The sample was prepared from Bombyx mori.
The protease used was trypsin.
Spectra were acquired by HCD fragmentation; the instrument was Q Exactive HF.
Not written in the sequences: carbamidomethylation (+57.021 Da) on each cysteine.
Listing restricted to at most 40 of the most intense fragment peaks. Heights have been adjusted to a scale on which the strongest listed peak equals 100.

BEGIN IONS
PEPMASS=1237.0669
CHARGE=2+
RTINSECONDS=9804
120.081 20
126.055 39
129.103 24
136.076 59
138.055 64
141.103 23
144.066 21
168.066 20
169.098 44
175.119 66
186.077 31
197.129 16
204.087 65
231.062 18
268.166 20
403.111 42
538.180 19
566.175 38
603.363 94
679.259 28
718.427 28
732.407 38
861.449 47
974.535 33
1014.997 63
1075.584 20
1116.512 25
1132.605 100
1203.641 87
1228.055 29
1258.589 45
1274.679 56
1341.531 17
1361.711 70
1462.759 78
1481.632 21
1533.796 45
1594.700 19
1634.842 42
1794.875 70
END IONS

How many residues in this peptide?
Residue count: 23.

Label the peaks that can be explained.
- 175.119: y1
- 603.363: y5
- 732.407: y6
- 861.449: y7
- 974.535: y8
- 1075.584: y9
- 1132.605: y10
- 1203.641: y11
- 1274.679: y12
- 1361.711: y13
- 1462.759: y14
- 1533.796: y15
- 1634.842: y16
- 1794.875: y17
- 231.062: b2
- 403.111: b4
- 566.175: b5
- 679.259: b6
- 1341.531: b13
- 538.180: a5
- 1228.055: precursor-H2O 2+
- 120.081: immonium F
- 136.076: immonium Y

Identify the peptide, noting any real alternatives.
DDGDYICTATSAAGTIEEPFAIR
Certainty: 99%

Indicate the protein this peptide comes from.
Hemolin (A0A8R2R804), residues 2956 to 2978; number of other genes with the same peptide: 9.

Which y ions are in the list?
y1, y5, y6, y7, y8, y9, y10, y11, y12, y13, y14, y15, y16 and y17.

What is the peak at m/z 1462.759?
The ion at m/z 1462.759 is y14, corresponding to the last 14 residues (TSAAGTIEEPFAIR), charge 1+.

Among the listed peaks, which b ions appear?
b2, b4, b5, b6 and b13.